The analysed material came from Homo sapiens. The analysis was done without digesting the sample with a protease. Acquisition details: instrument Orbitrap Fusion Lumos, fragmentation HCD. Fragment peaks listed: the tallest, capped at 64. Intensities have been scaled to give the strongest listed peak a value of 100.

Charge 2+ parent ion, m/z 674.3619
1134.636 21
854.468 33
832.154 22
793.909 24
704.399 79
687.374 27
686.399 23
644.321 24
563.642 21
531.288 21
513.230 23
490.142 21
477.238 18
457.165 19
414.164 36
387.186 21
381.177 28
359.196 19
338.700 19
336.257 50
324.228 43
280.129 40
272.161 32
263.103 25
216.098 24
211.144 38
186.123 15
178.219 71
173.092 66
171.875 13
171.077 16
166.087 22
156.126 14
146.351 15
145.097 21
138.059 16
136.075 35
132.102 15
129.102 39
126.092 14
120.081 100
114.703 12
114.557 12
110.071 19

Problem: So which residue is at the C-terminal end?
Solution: That is phenylalanine (F).

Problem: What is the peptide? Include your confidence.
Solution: TAVDSGIPLLTNF, high

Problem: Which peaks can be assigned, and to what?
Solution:
  166.087 y1
  280.129 y2
  381.177 y3
  704.399 y6
  173.092 b2
  272.161 b3
  387.186 b4
  644.321 b7
  854.468 b9
  263.103 y2-NH3
  477.238 y4-NH3
  687.374 y6-NH3
  513.230 b6-H2O
  145.097 a2
  211.144 int IP
  216.098 int TN
  324.228 int IPL
  120.081 imm. F

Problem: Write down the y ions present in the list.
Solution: y1, y2, y3 and y6.

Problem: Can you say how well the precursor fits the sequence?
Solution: Computed m/z 674.3614, giving +0.8 ppm error.